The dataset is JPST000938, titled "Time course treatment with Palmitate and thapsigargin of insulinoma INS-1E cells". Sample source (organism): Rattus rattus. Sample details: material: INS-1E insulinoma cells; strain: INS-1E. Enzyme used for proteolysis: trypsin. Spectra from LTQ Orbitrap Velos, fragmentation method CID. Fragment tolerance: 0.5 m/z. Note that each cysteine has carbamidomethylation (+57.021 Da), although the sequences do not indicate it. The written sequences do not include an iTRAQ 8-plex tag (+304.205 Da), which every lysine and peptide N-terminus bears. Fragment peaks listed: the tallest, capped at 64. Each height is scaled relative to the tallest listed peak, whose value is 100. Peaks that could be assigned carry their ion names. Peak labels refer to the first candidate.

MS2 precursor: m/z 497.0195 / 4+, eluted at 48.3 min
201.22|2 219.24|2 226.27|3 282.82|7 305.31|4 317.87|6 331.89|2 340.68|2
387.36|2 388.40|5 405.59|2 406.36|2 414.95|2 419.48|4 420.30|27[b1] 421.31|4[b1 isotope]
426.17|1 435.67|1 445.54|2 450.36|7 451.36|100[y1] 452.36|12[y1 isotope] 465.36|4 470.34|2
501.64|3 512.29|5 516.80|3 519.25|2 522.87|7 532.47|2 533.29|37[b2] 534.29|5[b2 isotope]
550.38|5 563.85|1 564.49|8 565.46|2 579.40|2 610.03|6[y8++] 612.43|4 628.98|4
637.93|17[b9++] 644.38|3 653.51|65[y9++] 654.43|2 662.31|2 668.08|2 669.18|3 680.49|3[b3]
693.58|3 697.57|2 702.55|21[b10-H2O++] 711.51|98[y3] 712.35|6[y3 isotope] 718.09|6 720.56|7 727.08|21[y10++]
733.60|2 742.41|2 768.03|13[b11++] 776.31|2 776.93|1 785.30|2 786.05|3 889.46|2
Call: DLFSDGHS[-18.0106]EFLK
Confidence: possible, 40%
Next best: DLFSDGHSE[-18.0106]FLK [unlikely, 25%]; DLFSD[-18.0106]GHSEFLK [unlikely, 15%]; DLFS[-18.0106]DGHSEFLK [unlikely, 5%]
The site of the modification is ambiguous.
Protein: Protein disulfide-isomerase A3 (Pdia3, P11598)
Protein positions: 162-173
Measured neutral mass: 1984.049 Da